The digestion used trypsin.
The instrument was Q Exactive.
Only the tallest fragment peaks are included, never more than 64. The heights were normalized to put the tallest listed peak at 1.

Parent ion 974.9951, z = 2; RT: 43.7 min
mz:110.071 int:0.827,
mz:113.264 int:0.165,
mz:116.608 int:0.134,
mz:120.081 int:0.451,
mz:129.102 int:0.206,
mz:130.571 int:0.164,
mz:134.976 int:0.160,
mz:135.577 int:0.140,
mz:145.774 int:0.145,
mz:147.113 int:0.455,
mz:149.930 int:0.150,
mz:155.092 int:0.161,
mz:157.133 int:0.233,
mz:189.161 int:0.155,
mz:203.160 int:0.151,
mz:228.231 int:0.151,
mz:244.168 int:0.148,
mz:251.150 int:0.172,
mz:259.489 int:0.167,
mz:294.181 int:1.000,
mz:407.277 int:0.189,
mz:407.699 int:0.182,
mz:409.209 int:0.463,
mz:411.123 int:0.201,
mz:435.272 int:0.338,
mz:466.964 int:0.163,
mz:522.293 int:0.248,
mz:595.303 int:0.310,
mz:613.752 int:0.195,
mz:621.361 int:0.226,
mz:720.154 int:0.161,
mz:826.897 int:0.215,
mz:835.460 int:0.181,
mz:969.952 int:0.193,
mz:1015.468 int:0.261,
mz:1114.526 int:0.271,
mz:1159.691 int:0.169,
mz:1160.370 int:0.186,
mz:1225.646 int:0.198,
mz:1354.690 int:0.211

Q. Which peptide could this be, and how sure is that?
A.
1) ALLHC[+57.0215]EGSFVVDVIDFK	very strong

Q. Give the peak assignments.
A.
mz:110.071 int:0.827 Imm-H,
mz:113.264 int:0.165 unknown,
mz:116.608 int:0.134 unknown,
mz:120.081 int:0.451 Imm-F,
mz:129.102 int:0.206 y1-H2O,
mz:130.571 int:0.164 unknown,
mz:134.976 int:0.160 unknown,
mz:135.577 int:0.140 unknown,
mz:145.774 int:0.145 unknown,
mz:147.113 int:0.455 y1,
mz:149.930 int:0.150 unknown,
mz:155.092 int:0.161 unknown,
mz:157.133 int:0.233 a2,
mz:189.161 int:0.155 unknown,
mz:203.160 int:0.151 unknown,
mz:228.231 int:0.151 unknown,
mz:244.168 int:0.148 unknown,
mz:251.150 int:0.172 int LH,
mz:259.489 int:0.167 unknown,
mz:294.181 int:1.000 y2,
mz:407.277 int:0.189 a4,
mz:407.699 int:0.182 unknown,
mz:409.209 int:0.463 y3,
mz:411.123 int:0.201 unknown,
mz:435.272 int:0.338 b4,
mz:466.964 int:0.163 unknown,
mz:522.293 int:0.248 y4,
mz:595.303 int:0.310 b5,
mz:613.752 int:0.195 unknown,
mz:621.361 int:0.226 y5,
mz:720.154 int:0.161 unknown,
mz:826.897 int:0.215 unknown,
mz:835.460 int:0.181 y7,
mz:969.952 int:0.193 unknown,
mz:1015.468 int:0.261 b9,
mz:1114.526 int:0.271 b10,
mz:1159.691 int:0.169 unknown,
mz:1160.370 int:0.186 unknown,
mz:1225.646 int:0.198 y11,
mz:1354.690 int:0.211 y12

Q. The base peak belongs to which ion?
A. At m/z 294.181: y2, corresponding to the last 2 residues (FK), charge 1+.